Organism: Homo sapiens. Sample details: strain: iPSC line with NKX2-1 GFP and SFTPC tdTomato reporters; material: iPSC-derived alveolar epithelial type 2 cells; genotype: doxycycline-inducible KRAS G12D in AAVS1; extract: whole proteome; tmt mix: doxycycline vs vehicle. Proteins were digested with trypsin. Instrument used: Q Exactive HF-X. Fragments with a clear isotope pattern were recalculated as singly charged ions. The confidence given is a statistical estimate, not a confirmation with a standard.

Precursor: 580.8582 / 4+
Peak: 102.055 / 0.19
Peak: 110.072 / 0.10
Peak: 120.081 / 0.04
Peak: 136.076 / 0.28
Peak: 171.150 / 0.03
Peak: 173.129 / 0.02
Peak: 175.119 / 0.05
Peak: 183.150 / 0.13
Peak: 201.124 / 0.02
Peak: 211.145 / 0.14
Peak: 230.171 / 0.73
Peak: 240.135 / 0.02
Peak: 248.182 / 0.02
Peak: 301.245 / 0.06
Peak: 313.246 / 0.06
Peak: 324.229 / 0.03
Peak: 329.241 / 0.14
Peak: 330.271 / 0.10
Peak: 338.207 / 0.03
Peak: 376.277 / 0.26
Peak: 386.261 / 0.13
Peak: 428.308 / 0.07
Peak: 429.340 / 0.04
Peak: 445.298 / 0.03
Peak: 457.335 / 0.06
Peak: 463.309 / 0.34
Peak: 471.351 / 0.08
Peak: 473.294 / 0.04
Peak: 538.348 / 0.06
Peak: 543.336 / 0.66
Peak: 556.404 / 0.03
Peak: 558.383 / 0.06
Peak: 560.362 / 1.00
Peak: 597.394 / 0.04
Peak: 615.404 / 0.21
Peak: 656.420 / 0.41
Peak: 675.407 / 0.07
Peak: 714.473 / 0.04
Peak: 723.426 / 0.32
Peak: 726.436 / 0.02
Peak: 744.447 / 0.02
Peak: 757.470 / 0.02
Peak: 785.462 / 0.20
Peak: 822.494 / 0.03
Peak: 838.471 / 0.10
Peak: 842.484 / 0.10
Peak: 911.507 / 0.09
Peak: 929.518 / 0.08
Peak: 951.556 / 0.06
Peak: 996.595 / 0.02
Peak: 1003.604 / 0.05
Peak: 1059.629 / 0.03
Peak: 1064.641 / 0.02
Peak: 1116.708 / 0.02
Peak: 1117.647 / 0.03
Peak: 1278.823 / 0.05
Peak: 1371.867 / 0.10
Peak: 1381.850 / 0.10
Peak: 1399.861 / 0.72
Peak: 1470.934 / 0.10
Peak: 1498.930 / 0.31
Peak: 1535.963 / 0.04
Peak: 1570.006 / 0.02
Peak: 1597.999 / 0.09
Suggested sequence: (tmt)-VVDLEGSLK(tmt)VVYPSK(tmt) (99%)
Mods: a TMT 6/10/11-plex tag on the N-terminus, a TMT 6/10/11-plex tag on K9 and a TMT 6/10/11-plex tag on K15 | Theoretical neutral mass: 2319.4022 Da | Precursor mass error: +0.6 ppm | Share of listed intensity explained: 83% | Backbone bonds with an ion: 14 of 14 | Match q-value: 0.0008 | From protein: Leucine-rich repeat-containing protein 47 (LRRC47, Q8N1G4) | Neutral mass: 2319.404 Da
Fragment ions: {"102.055": "E immonium", "136.076": "Y immonium", "173.129": "internal-SL-CO", "201.124": "internal-SL", "230.171": "cleaved tag", "301.245": "a1", "329.241": "b1", "376.277": "y1", "428.308": "b2", "429.340": "internal-K(tmt)V-CO", "445.298": "y2-H2O", "457.335": "internal-K(tmt)V", "463.309": "y2", "471.351": "internal-LK(tmt)", "543.336": "b3", "556.404": "internal-K(tmt)VV", "558.383": "internal-SLK(tmt)", "560.362": "y3", "615.404": "internal-GSLK(tmt)", "656.420": "b4", "723.426": "y4", "757.470": "a5", "785.462": "b5", "822.494": "y5", "842.484": "b6", "911.507": "b7-H2O", "929.518": "b7", "996.595": "y14^2", "1278.823": "y7", "1371.867": "a9", "1381.850": "b9-H2O", "1399.861": "b9", "1470.934": "a10", "1498.930": "b10", "1535.963": "y10", "1570.006": "a11", "1597.999": "b11"}